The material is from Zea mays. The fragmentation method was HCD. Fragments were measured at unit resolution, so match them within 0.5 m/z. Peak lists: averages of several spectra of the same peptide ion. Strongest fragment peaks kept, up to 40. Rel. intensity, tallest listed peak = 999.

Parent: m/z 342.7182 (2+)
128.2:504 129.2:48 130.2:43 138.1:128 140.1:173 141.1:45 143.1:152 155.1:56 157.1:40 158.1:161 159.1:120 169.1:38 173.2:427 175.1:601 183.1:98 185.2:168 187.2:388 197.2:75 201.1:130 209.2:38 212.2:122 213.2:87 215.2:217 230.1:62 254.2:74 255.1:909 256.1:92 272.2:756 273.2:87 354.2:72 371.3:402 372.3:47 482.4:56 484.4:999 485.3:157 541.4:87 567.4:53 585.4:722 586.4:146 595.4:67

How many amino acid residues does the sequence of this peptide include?
7 amino acid residues.

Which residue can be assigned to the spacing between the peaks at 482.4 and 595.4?
The difference is 113.0, which corresponds to leucine or isoleucine (L/I), residue mass 113.1.

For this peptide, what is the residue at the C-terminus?
That is alanine (A).

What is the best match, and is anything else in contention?
SLPLAIA (prob. 85%)

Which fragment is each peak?
484.4 y5 | 201.1 b2 | 482.4 b5 | 595.4 b6 | 185.2 y2-H2O | 183.1 b2-H2O | 173.2 a2 | 567.4 a6 | 485.3 y5 iso1

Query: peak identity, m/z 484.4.
It is y5 at m/z 484.4: the last 5 residues (PLAIA), charge 1+.

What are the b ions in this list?
b2, b5 and b6.

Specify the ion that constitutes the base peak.
That peak, m/z 484.4, is y5: the last 5 residues (PLAIA), charge 1+.